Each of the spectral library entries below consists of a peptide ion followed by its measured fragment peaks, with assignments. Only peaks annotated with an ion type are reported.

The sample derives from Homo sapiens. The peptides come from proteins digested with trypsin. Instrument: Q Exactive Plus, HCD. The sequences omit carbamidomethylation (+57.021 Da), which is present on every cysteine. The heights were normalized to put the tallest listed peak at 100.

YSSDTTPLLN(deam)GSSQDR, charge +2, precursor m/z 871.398
101.07	2.4 [imm(Q)]
136.08	18.5 [imm(Y)]
175.07	2.3 [int SS]
175.12	20.6 [y1]
183.15	6.6 [int PL-CO]
203.07	3.2 [int SD]
211.14	7.1 [int PL]
217.08	3.7 [int DT]
223.11	7.7 [a2]
233.09	3.8 [b2-H2O]
251.10	9.4 [b2]
272.09	3.1 [int SSD-H2O]
286.10	6.3 [int SDT-H2O]
290.10	3.5 [int SSD]
290.15	2.5 [y2]
304.11	3.8 [int SDT]
320.12	5.4 [b3-H2O]
324.23	3.6 [int PLL]
391.15	4.2 [int SSDT]
435.15	2.9 [b4-H2O]
439.26	2.0 [int PLLN(deam)]
453.16	6.8 [b4]
505.24	2.5 [y4]
536.20	4.6 [b5-H2O]
544.27	5.5 [y10²⁺]
554.21	4.0 [b5]
637.24	6.7 [b6-H2O]
649.29	56.8 [y6]
655.26	2.7 [b6]
746.31	4.0 [y7-H2O]
747.29	4.0 [y7-NH3]
764.32	53.3 [y7]
877.40	24.2 [y8]
990.48	5.7 [y9]
1069.52	7.2 [y10-H2O]
1070.51	4.5 [y10-NH3]
1087.54	100.0 [y10]
1188.58	12.1 [y11]
1289.64	5.8 [y12]
Confidence in the match: 0.99